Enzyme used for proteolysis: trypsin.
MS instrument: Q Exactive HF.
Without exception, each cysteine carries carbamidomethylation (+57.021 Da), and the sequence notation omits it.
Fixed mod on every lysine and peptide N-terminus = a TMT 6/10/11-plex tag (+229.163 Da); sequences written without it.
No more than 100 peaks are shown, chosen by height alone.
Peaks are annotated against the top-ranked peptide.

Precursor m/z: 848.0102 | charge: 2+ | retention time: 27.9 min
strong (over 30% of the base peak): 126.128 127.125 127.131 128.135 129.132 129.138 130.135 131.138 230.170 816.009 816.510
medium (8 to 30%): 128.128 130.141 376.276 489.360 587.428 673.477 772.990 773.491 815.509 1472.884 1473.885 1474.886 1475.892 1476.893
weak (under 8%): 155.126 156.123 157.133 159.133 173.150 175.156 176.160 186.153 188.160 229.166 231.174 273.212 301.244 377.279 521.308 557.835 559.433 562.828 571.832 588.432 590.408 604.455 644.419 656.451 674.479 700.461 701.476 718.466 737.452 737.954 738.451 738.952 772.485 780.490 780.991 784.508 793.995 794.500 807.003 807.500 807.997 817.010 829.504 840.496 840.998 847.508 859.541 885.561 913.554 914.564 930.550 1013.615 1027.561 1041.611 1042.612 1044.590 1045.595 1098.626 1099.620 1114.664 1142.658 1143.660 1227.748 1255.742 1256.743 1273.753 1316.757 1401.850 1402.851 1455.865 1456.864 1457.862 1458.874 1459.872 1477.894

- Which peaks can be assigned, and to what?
  y1 376.276
y2 489.360
y3 590.408
y4 718.466
b1 587.428
b2 701.476
y4-H2O 700.461
y5-H2O 829.504
y6-CH4SO 930.550
y7-CH4SO 1044.590
b3-CH4SO 784.508
b4-CH4SO 913.554
b5-CH4SO 1041.611
b6-CH4SO 1142.658
b7-CH4SO 1255.742
a1 559.433
a2 673.477
precursor-CH4SO²⁺ 816.009
intact tag 230.170
reporter 126.128
reporter 127.125
reporter 127.131
reporter 128.128
reporter 128.135
reporter 129.132
reporter 129.138
reporter 130.135
reporter 130.141
reporter 131.138
intact tag M+1 231.174
y1 M+1 377.279
b1 M+1 588.432
a2 M+1 674.479
precursor-CH4SO²⁺ M+1 816.510
precursor-CH4SO²⁺ M+2 817.010
b4-CH4SO M+1 914.564
b5-CH4SO M+1 1042.612
y7-CH4SO M+1 1045.595
b6-CH4SO M+1 1143.660
b7-CH4SO M+1 1256.743

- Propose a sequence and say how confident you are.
  KNM(ox)EQTIK
ID confidence: confident

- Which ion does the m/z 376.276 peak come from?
  The m/z 376.276 peak is y1, meaning the last residue (K), charge 1+.